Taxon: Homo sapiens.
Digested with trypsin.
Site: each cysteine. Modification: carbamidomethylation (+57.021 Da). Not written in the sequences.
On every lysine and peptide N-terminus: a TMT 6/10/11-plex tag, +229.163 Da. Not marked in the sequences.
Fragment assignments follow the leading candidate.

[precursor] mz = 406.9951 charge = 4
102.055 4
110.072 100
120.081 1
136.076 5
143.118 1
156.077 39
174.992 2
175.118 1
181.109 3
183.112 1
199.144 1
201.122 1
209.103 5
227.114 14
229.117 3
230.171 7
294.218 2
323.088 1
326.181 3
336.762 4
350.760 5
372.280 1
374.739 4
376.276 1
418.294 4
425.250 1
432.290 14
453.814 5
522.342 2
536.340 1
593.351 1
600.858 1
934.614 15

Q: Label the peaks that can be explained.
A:
- y1, 156.077
- y2, 227.114
- y3, 326.181
- y4, 425.250
- b1^2, 294.218
- b2^2, 350.760
- b3^2, 432.290
- b4, 934.614
- b5^2, 536.340
- b6^2, 600.858
- y2-H2O, 209.103
- int VV, 199.144
- int EV-CO, 201.122
- int EV, 229.117
- E immonium, 102.055
- H immonium, 110.072
- Y immonium, 136.076
- tag ion, 230.171

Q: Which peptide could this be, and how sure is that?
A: KLYAHEVVAH
Probability: 0.99

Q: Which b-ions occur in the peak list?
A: b1, b2, b3, b4, b5 and b6.

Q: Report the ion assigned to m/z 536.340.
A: At m/z 536.340 the ion is b5^2, which denotes the first 5 residues (KLYAH), charge 2+.